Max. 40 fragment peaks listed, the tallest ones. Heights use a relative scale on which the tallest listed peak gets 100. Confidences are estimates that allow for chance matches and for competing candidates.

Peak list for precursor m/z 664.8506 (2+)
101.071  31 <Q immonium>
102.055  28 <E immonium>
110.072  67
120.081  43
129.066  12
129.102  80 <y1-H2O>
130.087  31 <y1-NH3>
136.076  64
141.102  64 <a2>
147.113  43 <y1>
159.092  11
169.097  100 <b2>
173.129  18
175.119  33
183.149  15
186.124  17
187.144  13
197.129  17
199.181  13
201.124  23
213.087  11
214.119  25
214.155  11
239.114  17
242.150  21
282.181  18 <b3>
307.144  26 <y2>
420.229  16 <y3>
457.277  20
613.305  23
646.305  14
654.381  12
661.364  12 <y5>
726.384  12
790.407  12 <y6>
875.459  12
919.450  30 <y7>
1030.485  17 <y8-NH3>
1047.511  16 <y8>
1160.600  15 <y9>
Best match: (+26)-AALQEELQLC(cam)K
ID confidence: favoured, 80%
Next best: nothing close
Neutral mass: 1327.687 Da

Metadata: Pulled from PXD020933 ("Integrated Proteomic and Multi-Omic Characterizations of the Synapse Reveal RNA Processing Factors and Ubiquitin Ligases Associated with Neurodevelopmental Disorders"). The study's record names Homo sapiens and Mus musculus. Sample details: strain: hiPSC-derived induced neurons; material: induced neurons; time: 3 weeks; extract: postsynaptic density fraction. Enzyme used for proteolysis: trypsin. Which instrument and fragmentation? Q Exactive and HCD.